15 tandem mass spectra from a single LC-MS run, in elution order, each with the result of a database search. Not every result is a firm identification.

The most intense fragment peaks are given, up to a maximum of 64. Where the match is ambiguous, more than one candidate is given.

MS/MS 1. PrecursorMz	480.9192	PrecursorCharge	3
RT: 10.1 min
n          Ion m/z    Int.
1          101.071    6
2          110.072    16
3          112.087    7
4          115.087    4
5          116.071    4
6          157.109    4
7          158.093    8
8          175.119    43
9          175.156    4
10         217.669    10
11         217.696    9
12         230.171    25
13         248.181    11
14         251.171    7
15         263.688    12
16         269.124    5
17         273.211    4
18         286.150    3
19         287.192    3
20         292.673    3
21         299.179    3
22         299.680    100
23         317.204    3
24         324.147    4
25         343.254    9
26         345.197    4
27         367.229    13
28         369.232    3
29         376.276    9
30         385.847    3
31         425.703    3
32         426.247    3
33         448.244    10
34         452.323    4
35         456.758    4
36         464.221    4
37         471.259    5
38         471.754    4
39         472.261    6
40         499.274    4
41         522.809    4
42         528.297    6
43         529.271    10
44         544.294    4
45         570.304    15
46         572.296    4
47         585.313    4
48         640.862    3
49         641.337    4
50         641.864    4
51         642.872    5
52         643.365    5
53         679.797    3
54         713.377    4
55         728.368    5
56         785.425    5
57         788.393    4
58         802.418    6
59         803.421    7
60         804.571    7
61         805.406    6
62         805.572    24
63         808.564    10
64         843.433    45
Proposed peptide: [TMT6plex]-GPGSGQSAGSGPPR
How sure: almost certain, 99%
Neutral mass: 1439.736 Da
Fragment assignments: immonium Q = 101.071, immonium R-NH3 = 112.087, y1-H2O = 157.109, y1-NH3 = 158.093, y1 = 175.119, tag ion = 230.171, b1 = 287.192, y4 = 426.247, b4 = 528.297, y6 = 570.304, b5 = 585.313, y7 = 641.337, b6 = 713.377, y8 = 728.368

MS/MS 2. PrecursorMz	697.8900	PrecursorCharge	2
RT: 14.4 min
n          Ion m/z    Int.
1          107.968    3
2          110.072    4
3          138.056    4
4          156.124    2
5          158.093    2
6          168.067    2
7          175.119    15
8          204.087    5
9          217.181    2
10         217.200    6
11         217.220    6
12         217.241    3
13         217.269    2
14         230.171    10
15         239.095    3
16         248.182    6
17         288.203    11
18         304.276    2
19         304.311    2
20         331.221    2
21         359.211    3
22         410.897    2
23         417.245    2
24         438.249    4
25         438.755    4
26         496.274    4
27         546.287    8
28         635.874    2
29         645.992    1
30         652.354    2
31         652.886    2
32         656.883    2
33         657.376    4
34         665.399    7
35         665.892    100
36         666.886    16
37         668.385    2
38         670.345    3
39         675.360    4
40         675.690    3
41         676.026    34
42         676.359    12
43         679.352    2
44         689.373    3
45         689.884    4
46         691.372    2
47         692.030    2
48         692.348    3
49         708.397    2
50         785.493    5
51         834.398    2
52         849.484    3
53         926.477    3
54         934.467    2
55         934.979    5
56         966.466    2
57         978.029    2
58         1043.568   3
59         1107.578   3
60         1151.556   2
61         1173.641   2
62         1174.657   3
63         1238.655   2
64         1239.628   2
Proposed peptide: [TMT6plex]-M[Oxidation]K[TMT6plex]DEELR
How sure: highly likely, 90%
Neutral mass: 1393.765 Da
Fragment assignments: y1-NH3 = 158.093, y1 = 175.119, tag ion = 230.171, y2 = 288.203, y3 = 417.245, y4 = 546.287, p-CH4SO(2+) = 665.892, p-NH3(2+) = 689.373, b3-CH4SO = 785.493, b3 = 849.484, b5 = 1107.578

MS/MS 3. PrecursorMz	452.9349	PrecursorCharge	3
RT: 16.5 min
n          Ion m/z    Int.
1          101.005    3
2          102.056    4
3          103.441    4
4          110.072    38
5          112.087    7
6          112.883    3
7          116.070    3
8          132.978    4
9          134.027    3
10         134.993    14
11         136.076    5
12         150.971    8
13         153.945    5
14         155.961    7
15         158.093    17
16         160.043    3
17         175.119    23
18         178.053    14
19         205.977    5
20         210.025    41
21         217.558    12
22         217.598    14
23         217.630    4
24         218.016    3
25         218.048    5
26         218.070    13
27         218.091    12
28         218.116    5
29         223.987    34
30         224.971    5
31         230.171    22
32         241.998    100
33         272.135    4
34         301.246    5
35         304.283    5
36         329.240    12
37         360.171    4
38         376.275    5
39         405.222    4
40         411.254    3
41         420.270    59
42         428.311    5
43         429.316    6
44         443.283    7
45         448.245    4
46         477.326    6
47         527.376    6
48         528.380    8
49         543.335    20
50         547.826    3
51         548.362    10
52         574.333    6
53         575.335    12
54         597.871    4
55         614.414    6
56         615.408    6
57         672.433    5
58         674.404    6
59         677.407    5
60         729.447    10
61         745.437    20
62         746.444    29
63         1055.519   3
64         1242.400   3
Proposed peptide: [TMT6plex]-ELAHEATK[TMT6plex]
How sure: highly likely, 90%
Neutral mass: 1355.783 Da
Fragment assignments: immonium E = 102.056, immonium H = 110.072, tag ion = 230.171, y1 = 376.275, b5(2+) = 405.222, y2 = 477.326, b3 = 543.335, y3 = 548.362, y4 = 677.407

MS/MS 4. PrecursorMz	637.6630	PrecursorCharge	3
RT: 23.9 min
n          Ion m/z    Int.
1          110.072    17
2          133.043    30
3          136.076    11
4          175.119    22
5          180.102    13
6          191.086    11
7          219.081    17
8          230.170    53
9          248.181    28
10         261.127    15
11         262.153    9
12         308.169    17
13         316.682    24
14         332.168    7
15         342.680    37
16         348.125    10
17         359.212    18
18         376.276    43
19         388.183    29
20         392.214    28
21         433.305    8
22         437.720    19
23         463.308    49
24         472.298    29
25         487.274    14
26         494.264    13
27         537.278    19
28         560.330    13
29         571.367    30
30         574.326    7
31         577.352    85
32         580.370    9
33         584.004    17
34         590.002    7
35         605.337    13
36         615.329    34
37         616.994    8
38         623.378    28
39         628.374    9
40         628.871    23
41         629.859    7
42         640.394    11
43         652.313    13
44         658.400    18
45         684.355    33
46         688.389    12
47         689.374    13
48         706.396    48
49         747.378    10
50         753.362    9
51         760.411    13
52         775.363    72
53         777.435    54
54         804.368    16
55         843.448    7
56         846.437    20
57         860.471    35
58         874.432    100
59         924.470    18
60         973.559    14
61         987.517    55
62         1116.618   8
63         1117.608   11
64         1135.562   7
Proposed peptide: [TMT6plex]-EQQC[Carbamidomethyl]VIM[Oxidation]AENSK[TMT6plex]
How sure: almost certain, 99%
Organism: Rattus norvegicus; Neutral mass: 1909.967 Da
Fragment assignments: immonium C(cam) = 133.043, internal-M[Oxidation]A-CO = 191.086, internal-M[Oxidation]A = 219.081, tag ion = 230.170, internal-IM[Oxidation] = 261.127, internal-M[Oxidation]AE = 348.125, b1 = 359.212, y1 = 376.276, y2 = 463.308, b2 = 487.274, y3-NH3 = 560.330, y3 = 577.352, b3 = 615.329, y4-H2O = 688.389, y4-NH3 = 689.374, y4 = 706.396, y5-NH3 = 760.411, b4 = 775.363, y5 = 777.435, a5 = 846.437, y6-CH4SO = 860.471, b5 = 874.432, y6 = 924.470, y7-CH4SO = 973.559, b6 = 987.517

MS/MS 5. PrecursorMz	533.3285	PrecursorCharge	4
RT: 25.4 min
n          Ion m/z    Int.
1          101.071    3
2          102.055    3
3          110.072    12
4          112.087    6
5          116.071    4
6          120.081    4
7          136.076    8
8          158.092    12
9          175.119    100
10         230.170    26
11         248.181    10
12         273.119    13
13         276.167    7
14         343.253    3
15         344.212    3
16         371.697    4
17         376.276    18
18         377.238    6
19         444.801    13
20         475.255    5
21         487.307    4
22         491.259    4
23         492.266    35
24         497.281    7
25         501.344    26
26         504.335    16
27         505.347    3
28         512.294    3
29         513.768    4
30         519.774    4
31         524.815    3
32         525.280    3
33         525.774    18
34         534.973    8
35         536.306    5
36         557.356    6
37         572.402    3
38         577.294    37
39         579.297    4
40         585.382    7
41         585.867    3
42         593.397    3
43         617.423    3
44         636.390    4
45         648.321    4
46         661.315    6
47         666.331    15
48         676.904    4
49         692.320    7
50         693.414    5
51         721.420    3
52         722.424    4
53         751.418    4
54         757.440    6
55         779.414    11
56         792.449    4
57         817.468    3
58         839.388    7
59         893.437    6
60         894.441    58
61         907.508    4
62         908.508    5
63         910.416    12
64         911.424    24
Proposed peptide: [TMT6plex]-ITSK[TMT6plex]PQGTNQIQK[TMT6plex]
How sure: highly likely, 90%
Organism: Rattus norvegicus; Neutral mass: 2129.285 Da
Fragment assignments: immonium Q = 101.071, tag ion = 230.170, b1 = 343.253, y1 = 376.276, b4(2+) = 444.801, y2-NH3 = 487.307, y2 = 504.335, b6(2+) = 557.356, b7(2+) = 585.867, y3 = 617.423, b8(2+) = 636.390, b9(2+) = 693.414, b10(2+) = 757.440

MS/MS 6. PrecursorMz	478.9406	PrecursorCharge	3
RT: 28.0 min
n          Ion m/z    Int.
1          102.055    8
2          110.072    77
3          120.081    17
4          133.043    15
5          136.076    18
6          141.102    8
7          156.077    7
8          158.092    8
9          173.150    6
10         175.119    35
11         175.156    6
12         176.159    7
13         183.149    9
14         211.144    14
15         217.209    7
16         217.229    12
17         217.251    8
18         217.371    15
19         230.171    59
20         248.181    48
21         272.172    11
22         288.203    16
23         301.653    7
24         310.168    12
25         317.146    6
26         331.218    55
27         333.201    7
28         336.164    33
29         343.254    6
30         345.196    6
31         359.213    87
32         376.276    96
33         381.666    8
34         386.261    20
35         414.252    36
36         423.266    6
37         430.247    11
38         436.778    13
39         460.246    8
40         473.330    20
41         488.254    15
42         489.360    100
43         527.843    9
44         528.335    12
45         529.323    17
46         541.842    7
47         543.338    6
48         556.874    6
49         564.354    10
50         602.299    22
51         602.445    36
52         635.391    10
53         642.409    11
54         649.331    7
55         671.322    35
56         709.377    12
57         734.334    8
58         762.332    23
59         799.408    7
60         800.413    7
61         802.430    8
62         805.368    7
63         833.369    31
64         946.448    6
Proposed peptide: [TMT6plex]-EENC[Carbamidomethyl]AILK[TMT6plex]
How sure: almost certain, 99%
Organism: Rattus norvegicus; Neutral mass: 1433.800 Da
Fragment assignments: immonium E = 102.055, immonium C(cam) = 133.043, tag ion = 230.171, a1 = 331.218, b1 = 359.213, y1 = 376.276, b2 = 488.254, y2 = 489.360, b3 = 602.299, y3 = 602.445, a4 = 734.334, b4 = 762.332, a5 = 805.368, b5 = 833.369, b6 = 946.448

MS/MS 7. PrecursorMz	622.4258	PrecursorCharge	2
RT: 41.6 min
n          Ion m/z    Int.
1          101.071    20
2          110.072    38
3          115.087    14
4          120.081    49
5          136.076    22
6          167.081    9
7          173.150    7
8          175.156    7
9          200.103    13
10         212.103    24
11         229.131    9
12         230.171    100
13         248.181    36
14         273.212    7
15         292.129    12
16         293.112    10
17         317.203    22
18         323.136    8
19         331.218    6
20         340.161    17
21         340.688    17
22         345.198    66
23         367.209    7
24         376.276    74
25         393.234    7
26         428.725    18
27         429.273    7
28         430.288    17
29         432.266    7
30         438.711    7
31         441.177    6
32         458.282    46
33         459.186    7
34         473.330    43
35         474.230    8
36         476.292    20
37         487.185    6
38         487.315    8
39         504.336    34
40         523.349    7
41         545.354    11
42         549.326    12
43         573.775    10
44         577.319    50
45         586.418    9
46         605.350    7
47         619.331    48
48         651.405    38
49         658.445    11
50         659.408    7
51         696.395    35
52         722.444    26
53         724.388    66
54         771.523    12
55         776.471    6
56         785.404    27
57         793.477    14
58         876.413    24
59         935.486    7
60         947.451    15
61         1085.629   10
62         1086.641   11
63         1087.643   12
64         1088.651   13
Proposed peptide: [TMT6plex]-TTLILPK[TMT6plex]
How sure: more likely than not, 75%
Next best: [TMT6plex]-TTIILPK[TMT6plex] [less likely, 15%]
Neutral mass: 1242.837 Da
Fragment assignments, taking the likeliest candidate: tag ion = 230.171, b1 = 331.218, y1 = 376.276, b2 = 432.266, y2 = 473.330, b3 = 545.354, y3 = 586.418, b4 = 658.445, b5 = 771.523

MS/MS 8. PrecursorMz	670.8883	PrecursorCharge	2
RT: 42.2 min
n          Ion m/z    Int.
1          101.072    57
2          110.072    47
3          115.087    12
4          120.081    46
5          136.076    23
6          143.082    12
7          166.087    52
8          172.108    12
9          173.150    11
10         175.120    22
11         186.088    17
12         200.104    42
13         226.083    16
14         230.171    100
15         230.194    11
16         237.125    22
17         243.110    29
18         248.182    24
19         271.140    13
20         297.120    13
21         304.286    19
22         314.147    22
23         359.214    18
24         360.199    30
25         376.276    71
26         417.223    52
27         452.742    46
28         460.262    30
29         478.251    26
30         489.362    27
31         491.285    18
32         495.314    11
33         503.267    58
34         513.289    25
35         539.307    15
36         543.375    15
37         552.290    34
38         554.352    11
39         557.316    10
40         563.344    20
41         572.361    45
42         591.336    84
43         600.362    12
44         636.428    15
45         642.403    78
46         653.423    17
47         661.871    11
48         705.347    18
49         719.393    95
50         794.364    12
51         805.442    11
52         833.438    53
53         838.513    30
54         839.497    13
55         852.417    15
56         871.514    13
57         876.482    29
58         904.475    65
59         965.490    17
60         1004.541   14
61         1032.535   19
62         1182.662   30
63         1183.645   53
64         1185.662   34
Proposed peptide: [TMT6plex]-GTDMAFLK[TMT6plex]
How sure: almost certain, 98%
Organism: Rattus norvegicus; Neutral mass: 1339.762 Da
Fragment assignments: immonium F = 120.081, tag ion = 230.171, y1 = 376.276, y2 = 489.362, b3 = 503.267, y3 = 636.428, p-H2O(2+) = 661.871, b5 = 705.347, y5 = 838.513, b6 = 852.417, b7 = 965.490

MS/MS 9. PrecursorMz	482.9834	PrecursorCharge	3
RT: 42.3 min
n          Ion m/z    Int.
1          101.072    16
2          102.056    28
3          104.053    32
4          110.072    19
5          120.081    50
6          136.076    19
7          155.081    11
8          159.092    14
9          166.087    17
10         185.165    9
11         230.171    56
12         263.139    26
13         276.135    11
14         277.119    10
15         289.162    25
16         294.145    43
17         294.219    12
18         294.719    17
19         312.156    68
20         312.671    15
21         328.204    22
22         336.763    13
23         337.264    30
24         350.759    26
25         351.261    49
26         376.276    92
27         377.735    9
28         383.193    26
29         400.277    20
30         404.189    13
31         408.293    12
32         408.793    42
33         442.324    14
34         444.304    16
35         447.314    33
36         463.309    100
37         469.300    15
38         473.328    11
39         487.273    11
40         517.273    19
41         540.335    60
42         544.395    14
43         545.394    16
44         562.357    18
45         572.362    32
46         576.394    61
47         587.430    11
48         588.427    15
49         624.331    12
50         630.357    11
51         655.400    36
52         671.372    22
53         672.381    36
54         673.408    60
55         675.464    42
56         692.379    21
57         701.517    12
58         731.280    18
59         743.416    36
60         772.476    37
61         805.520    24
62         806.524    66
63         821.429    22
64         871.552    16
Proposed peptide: [TMT6plex]-TLQTVVLSK[TMT6plex]
How sure: almost certain, 99%
Organism: Rattus norvegicus; Neutral mass: 1445.928 Da
Fragment assignments: immonium Q = 101.072, tag ion = 230.171, y1 = 376.276, b2 = 444.304, y2 = 463.309, b3 = 572.362, y3 = 576.394, b4-H2O = 655.400, b4 = 673.408, y4 = 675.464, b5 = 772.476, b6 = 871.552

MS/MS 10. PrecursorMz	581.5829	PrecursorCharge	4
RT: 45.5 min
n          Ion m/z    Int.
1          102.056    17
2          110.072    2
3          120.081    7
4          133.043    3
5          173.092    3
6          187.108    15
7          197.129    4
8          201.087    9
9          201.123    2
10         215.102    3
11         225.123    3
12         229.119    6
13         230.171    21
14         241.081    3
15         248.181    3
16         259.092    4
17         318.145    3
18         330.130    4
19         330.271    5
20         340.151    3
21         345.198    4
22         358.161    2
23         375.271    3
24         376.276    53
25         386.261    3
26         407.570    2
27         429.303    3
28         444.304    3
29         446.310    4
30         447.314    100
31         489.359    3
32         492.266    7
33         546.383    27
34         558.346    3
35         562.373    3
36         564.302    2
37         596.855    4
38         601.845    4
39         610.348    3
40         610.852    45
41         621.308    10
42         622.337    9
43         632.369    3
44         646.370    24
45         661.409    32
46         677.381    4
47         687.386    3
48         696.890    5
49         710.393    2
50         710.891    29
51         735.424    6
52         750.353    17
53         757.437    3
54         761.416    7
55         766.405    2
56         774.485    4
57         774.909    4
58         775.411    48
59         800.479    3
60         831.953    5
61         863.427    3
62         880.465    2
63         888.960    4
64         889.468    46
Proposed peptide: [TMT6plex]-DFEELK[TMT6plex]AEEIDVAK[TMT6plex]
How sure: almost certain, 99%
Organism: Rattus norvegicus; Neutral mass: 2322.302 Da
Fragment assignments: immonium E = 102.056, immonium F = 120.081, internal-AE-CO = 173.092, internal-DV-CO = 187.108, internal-AE = 201.087, internal-ID-CO = 201.123, internal-DV = 215.102, internal-ID = 229.119, tag ion = 230.171, internal-EE-H2O = 241.081, internal-EE = 259.092, internal-AEE = 330.130, internal-EID-H2O = 340.151, b1 = 345.198, internal-EID = 358.161, y1 = 376.276, y2-H2O = 429.303, y2 = 447.314, b2 = 492.266, y3 = 546.383, internal-K[TMT6plex]AE = 558.346, b6-H2O(2+) = 601.845, b6(2+) = 610.852, b3 = 621.308, b7(2+) = 646.370, y4 = 661.409, internal-K[TMT6plex]AEE = 687.386, b8(2+) = 710.891, b4 = 750.353, b9-H2O(2+) = 766.405, b9(2+) = 775.411, b10(2+) = 831.953, b11-H2O(2+) = 880.465, b11(2+) = 889.468

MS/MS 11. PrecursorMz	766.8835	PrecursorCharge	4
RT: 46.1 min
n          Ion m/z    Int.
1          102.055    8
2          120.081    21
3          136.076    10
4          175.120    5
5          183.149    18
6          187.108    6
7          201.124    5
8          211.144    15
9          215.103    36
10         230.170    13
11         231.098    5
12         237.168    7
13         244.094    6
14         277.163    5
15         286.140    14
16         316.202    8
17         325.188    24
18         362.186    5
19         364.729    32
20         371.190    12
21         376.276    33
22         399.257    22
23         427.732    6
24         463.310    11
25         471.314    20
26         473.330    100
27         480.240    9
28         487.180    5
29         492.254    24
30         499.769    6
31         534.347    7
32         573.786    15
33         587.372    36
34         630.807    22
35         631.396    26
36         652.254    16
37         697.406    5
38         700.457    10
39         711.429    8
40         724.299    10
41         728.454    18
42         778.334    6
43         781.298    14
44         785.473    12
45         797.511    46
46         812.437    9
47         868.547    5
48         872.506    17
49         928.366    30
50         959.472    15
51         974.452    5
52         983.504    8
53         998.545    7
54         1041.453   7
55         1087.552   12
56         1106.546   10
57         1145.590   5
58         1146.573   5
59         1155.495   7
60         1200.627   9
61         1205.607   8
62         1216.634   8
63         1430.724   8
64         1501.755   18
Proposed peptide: [TMT6plex]-IQPEDM[Oxidation]FVC[Carbamidomethyl]DINEQDISGPPASK[TMT6plex]
How sure: almost certain, 99%
Organism: Rattus norvegicus; Neutral mass: 3063.505 Da
Fragment assignments: immonium E = 102.055, immonium F = 120.081, tag ion = 230.170, y4(2+) = 316.202, y5(2+) = 364.729, y1 = 376.276, y2 = 463.310, b2 = 471.314, internal-NEQD = 487.180, y3 = 534.347, y4 = 631.396, b4 = 697.406, y5-NH3 = 711.429, y5 = 728.454, y6 = 785.473, b5 = 812.437, y7 = 872.506, b6 = 959.472, b7 = 1106.546, b8 = 1205.607

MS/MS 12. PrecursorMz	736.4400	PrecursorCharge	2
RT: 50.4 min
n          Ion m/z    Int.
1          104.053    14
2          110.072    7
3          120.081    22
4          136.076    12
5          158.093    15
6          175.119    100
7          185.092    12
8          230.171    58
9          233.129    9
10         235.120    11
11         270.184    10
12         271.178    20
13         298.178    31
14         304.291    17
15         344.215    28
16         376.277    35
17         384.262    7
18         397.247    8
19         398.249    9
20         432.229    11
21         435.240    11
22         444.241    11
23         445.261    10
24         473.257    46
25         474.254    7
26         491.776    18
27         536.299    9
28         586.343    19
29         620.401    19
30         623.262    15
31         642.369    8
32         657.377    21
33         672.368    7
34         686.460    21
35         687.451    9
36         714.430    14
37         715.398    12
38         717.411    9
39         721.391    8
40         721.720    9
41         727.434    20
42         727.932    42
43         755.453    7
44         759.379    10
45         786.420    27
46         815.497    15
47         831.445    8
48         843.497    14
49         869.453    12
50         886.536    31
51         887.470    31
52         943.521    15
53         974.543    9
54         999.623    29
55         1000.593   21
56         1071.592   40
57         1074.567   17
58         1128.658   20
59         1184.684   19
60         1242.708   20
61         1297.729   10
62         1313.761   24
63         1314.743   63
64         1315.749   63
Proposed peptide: [TMT6plex]-NELAETLALLR
How sure: almost certain, 99%
Neutral mass: 1470.865 Da
Fragment assignments: y1-NH3 = 158.093, y1 = 175.119, tag ion = 230.171, y2-NH3 = 271.178, b1 = 344.215, y3-NH3 = 384.262, a2 = 445.261, b2 = 473.257, b3 = 586.343, b4 = 657.377, y6 = 686.460, p-H2O(2+) = 727.434, p-NH3(2+) = 727.932, b5 = 786.420, y7 = 815.497, b6-H2O = 869.453, y8 = 886.536, b6 = 887.470, y9 = 999.623, b8 = 1071.592, y10 = 1128.658, b9 = 1184.684

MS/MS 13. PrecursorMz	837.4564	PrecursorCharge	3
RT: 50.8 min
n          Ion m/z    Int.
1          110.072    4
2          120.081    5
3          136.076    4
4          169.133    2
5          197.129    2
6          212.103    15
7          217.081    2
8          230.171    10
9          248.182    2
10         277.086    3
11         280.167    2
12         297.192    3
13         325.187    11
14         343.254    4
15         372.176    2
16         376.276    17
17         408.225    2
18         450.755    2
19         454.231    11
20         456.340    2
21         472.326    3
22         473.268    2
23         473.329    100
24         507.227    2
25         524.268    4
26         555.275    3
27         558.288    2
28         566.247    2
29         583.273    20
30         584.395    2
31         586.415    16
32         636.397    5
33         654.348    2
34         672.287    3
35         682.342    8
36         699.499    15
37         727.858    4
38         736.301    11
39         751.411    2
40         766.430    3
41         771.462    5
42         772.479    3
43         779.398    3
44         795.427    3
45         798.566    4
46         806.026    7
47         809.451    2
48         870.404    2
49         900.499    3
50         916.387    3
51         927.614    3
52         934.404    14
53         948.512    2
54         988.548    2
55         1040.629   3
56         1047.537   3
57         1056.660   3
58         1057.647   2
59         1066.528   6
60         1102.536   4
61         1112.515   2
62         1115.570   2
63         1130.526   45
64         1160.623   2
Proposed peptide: [TMT6plex]-DM[Oxidation]EDPTPVPNIEEVLLPK[TMT6plex]
How sure: almost certain, 99%
Neutral mass: 2509.347 Da
Fragment assignments: internal-PV-CO = 169.133, internal-PV = 197.129, internal-PN = 212.103, tag ion = 230.171, internal-M[Oxidation]E = 277.086, internal-PNI = 325.187, internal-IEE = 372.176, y1 = 376.276, internal-PVPN = 408.225, internal-PNIE = 454.231, y2 = 473.329, internal-PNIEE = 583.273, y3 = 586.415, internal-PNIEEV = 682.342, y4 = 699.499, b4 = 736.301, y5 = 798.566, b6-CH4SO = 870.404, b6-H2O = 916.387, y6 = 927.614, b6 = 934.404, y7 = 1056.660, b8-CH4SO = 1066.528, a8 = 1102.536, b8-H2O = 1112.515, b8 = 1130.526

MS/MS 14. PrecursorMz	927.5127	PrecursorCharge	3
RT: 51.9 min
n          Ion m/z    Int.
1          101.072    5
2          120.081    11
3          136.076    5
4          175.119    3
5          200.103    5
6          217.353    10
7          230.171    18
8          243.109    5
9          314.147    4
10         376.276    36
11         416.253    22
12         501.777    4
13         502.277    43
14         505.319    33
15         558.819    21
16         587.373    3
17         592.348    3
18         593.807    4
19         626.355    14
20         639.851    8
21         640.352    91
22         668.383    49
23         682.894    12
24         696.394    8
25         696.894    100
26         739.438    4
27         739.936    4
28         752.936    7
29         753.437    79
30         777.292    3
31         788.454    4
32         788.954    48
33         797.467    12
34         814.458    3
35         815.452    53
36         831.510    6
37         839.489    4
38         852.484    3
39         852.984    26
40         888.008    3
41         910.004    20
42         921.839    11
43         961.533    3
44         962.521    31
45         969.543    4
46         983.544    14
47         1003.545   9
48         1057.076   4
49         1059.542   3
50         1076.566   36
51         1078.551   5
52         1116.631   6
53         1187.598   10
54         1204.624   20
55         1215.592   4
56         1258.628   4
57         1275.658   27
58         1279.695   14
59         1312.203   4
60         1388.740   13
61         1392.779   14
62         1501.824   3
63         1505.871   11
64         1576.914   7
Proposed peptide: [TMT6plex]-EK[TMT6plex]DGDLYILAQNFFYEK[TMT6plex]
How sure: almost certain, 98%
Organism: Rattus norvegicus; Neutral mass: 2779.516 Da
Fragment assignments: immonium Q = 101.072, immonium F = 120.081, immonium Y = 136.076, internal-AQ = 200.103, tag ion = 230.171, internal-QN = 243.109, internal-AQN = 314.147, y1 = 376.276, b3(2+) = 416.253, b5(2+) = 502.277, y2 = 505.319, b6(2+) = 558.819, y7-H2O(2+) = 593.807, b7(2+) = 640.352, y3 = 668.383, b8(2+) = 696.894, b9(2+) = 753.437, b10(2+) = 788.954, y4 = 815.452, b11(2+) = 852.984, b12(2+) = 910.004, p-NH3(3+) = 921.839, y5 = 962.521, b13(2+) = 983.544, b5 = 1003.545, b14(2+) = 1057.076, y6-NH3 = 1059.542, y6 = 1076.566, b6 = 1116.631, y7-NH3 = 1187.598, y7 = 1204.624, y8-NH3 = 1258.628, y8 = 1275.658, b7 = 1279.695, y9 = 1388.740, b8 = 1392.779, y10 = 1501.824, b9 = 1505.871, b10 = 1576.914

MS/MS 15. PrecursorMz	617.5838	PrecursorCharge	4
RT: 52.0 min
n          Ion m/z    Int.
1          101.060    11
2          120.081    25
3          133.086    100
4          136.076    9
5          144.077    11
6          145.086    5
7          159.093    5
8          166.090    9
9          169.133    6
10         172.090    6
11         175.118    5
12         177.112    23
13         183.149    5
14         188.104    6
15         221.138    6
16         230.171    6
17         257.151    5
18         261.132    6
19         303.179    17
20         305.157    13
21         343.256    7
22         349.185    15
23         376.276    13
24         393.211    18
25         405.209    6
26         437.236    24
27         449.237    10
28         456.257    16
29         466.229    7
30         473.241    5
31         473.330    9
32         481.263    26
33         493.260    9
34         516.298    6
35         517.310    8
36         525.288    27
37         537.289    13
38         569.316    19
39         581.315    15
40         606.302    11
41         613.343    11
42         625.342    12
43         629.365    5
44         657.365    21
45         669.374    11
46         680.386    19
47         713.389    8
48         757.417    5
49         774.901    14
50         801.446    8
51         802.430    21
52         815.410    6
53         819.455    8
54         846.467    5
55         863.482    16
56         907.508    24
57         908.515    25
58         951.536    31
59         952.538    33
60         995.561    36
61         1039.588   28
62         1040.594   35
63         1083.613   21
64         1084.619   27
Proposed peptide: [TMT6plex]-LPGC[Carbamidomethyl]PPGVDPIVSFPVALSC[Carbamidomethyl]R
How sure: highly likely, 90%
Neutral mass: 2466.306 Da
Fragment assignments: immonium F = 120.081, y1 = 175.118, tag ion = 230.171, b1 = 343.256, y7-NH3(2+) = 393.211, y5 = 606.302, a4 = 629.365, b4 = 657.365, y7 = 802.430

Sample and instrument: Source species: Rattus norvegicus. Recorded for this sample: material: adenohypophysis; multiplexed conditions: negative control and GnRH (gonadorelin) treated. Cleavage enzyme: trypsin. MS2 spectra: HCD, acquired on Q Exactive HF.